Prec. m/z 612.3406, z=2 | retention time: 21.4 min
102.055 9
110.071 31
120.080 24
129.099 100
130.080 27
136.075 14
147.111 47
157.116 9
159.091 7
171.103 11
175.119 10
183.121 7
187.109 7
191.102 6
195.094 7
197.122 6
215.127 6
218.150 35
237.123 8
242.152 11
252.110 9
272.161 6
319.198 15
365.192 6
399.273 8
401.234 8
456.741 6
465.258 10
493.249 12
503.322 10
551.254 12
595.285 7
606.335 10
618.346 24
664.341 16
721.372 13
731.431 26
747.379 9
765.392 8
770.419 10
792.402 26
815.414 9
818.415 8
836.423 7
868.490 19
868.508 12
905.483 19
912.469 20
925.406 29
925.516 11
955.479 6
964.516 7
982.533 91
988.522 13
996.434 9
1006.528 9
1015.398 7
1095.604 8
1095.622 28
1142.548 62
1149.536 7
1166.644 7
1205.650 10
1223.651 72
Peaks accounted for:
y1 147.111
y2 218.150
y3 319.198
y5 503.322
y6 618.346
y7 731.431
y8 868.490
y9 925.516
y10 982.533
y11 1095.622
y12 1166.644
b3 242.152
b6 493.249
b7 606.335
b8 721.372
b9 792.402
b10 905.483
b11 1006.528
y10-H2O 964.516
b11-H2O 988.522
a6 465.258
GGH internal 252.110
IGGH internal 365.192
immonium H 110.071
Best match: GAIGGHIDALTAK
Assignment confidence: 99%
Modified residues: none | Chemical formula: C53H90N16O17 | Mass error: -0.3 ppm | Matched intensity: 44% | Order taken from the database: none

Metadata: Proteins were cut into peptides with trypsin.